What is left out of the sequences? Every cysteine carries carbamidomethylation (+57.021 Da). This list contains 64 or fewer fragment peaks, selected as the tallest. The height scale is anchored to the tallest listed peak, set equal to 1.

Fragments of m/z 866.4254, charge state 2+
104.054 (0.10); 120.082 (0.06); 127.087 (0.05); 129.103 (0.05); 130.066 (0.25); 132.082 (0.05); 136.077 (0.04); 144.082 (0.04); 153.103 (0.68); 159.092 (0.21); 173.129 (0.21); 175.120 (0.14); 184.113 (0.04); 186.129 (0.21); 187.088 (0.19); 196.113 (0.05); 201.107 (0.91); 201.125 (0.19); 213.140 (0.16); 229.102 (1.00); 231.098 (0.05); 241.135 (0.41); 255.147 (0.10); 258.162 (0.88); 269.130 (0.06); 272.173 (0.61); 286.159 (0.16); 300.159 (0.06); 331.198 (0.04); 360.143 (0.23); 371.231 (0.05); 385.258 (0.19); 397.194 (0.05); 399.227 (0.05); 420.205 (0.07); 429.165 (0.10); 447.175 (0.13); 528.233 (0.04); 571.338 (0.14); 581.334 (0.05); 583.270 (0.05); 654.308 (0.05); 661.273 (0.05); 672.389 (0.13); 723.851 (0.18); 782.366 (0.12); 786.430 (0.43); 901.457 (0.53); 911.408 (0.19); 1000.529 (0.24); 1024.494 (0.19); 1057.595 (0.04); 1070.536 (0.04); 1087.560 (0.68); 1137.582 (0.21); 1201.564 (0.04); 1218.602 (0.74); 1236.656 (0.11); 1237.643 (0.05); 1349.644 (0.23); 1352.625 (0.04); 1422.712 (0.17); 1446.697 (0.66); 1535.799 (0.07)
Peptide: WVPMMSVDNTWLPR
P(correct): 99%
Could also be: n/a
Chemical formula: C79H118N20O20S2
Precursor error: +5.2 ppm
Bonds covered: 12 of 13
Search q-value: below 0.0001
Neutral mass: 1730.836 Da
Peaks accounted for: y1+ at 175.120 | y2+ at 272.173 | y3+ at 385.258 | y4+ at 571.338 | y5+ at 672.389 | y6+ at 786.430 | y7+ at 901.457 | y8+ at 1000.529 | y9+ at 1087.560 | y10+ at 1218.602 | y11+ at 1349.644 | y12+ at 1446.697 | y12++ at 723.851 | b2+ at 286.159 | y2-NH3+ at 255.147 | y9-NH3+ at 1070.536 | y10-NH3+ at 1201.564 | a2+ at 258.162 | internal PM-CO at 201.107 | internal PM at 229.102 | internal PMM at 360.143 | internal PMMS at 447.175 | internal PMMSVD at 661.273 | Imm-M at 104.054 | Imm-W at 159.092

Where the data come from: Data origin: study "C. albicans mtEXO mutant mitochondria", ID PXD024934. The sample is from Candida albicans. The sample: material: isolated mitochondria; extract: FASP trypsin digest. Digested with trypsin. The mass spectrometer used was LTQ Orbitrap Elite, with HCD as the fragmentation method.